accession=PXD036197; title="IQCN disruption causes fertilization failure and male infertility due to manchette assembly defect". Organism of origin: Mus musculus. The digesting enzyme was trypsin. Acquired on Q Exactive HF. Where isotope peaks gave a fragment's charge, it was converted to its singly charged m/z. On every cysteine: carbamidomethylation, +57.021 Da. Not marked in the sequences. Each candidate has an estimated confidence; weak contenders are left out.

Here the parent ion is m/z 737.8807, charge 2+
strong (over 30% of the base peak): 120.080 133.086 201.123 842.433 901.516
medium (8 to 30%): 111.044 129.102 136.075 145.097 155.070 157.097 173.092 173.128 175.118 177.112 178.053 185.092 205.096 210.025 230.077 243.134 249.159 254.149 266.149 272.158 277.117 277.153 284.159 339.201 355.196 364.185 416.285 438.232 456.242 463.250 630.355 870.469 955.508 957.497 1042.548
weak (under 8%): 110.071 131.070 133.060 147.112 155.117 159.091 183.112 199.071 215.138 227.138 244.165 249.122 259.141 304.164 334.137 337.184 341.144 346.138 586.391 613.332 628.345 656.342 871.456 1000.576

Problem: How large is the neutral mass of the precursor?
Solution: The value is 1473.747 Da, the product of (m/z − 1.00728) and 2.

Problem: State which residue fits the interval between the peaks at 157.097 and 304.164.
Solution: The step is 147.067; phenylalanine (F) has residue mass 147.068 and matches it.

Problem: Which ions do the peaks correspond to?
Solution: 175.118 [y1] | 630.355 [y5] | 842.433 [y7] | 955.508 [y8] | 1042.548 [y9] | 157.097 [b2] | 304.164 [b3] | 613.332 [y5-NH3] | 364.185 [y6-H2O++] | 129.102 [a2] | 334.137 [int GFE] | 341.144 [int PDQ] | 456.242 [int DQLV] | 120.080 [imm(F)]

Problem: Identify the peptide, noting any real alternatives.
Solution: {"VGFESLPDQLVDR": "99%"}

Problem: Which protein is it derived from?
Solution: Septin-10 (Septin10, Q8C650), residues 20 to 32.